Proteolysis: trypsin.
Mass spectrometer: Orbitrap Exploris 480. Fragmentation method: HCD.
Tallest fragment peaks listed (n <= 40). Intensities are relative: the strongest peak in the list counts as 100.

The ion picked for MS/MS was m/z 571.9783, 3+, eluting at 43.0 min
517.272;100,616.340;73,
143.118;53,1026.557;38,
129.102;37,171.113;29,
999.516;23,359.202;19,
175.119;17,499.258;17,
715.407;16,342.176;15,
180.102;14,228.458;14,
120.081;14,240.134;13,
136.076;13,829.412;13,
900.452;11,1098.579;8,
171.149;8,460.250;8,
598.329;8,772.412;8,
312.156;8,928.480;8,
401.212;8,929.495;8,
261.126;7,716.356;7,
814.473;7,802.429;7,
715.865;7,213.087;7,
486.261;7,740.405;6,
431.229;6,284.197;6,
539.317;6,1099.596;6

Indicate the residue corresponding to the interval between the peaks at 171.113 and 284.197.
Between the peaks lies a gap of 113.084, matching leucine or isoleucine (L/I), for which the residue mass is 113.084.

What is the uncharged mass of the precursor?
1712.913 Da, where the mass equals 3 times (m/z − 1.00728).

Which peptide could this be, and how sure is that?
AVLM[+15.9949]EKPDVVVGTPSR
Conf.: 0.99

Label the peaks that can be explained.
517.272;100 y5,616.340;73 y6,
143.118;53 a2,1026.557;38 y10,
129.102;37 ?,171.113;29 b2,
999.516;23 b9,359.202;19 y3,
175.119;17 y1,499.258;17 y5-H2O,
715.407;16 y7,342.176;15 y3-NH3,
180.102;14 ?,228.458;14 ?,
120.081;14 ?,240.134;13 ?,
136.076;13 ?,829.412;13 ?,
900.452;11 b8,1098.579;8 b10,
171.149;8 ?,460.250;8 y4,
598.329;8 y6-H2O,772.412;8 y14^2+,
312.156;8 int PDV,928.480;8 ?,
401.212;8 ?,929.495;8 y9,
261.126;7 int LM[+15.9949],716.356;7 ?,
814.473;7 y8,802.429;7 ?,
715.865;7 y13^2+,213.087;7 int PD,
486.261;7 ?,740.405;6 y14-CH4SO^2+,
431.229;6 b4,284.197;6 b3,
539.317;6 ?,1099.596;6 ?